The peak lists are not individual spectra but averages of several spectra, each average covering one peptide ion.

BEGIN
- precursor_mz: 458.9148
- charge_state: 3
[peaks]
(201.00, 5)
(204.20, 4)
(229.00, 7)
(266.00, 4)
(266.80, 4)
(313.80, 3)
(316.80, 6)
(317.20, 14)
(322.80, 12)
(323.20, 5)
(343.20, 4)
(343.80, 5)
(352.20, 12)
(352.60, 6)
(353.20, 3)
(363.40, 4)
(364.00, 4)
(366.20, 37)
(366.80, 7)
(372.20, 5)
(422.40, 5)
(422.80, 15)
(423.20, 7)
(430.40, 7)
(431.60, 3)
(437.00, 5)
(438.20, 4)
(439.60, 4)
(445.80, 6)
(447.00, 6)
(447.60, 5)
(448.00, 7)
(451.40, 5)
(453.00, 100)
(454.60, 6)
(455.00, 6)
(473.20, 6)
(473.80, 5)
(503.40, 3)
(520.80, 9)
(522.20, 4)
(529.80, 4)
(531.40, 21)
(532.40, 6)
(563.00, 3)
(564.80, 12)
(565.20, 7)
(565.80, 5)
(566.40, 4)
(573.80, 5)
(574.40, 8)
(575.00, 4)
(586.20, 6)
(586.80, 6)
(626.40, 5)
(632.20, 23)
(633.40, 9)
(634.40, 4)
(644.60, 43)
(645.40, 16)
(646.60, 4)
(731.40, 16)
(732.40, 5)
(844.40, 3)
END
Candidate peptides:
- DIC(cam)NEVLTLLGK (confident)
Chemical formula: C59H103N15O20S; Calculated mass: 1373.7225 Da; Backbone bonds with an ion: 6 of 11; Order taken from the database: D1-E5, G11-K12
Identified fragments: {"453.00": "parent-H2O^3", "644.60": "y6", "366.20": "b6^2", "632.20": "b5", "531.40": "y5", "731.40": "b6", "645.40": "y6 M+1", "422.80": "b7^2", "317.20": "y3", "322.80": "y6^2", "564.80": "y10-H2O^2", "520.80": "b9-H2O^2", "430.40": "y4", "532.40": "y5 M+1", "732.40": "b6 M+1", "204.20": "y2", "844.40": "b7"}

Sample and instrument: Material from Danio rerio was analysed. Fragmented using CID. Fragments were measured at unit resolution, so match them within 0.5 m/z.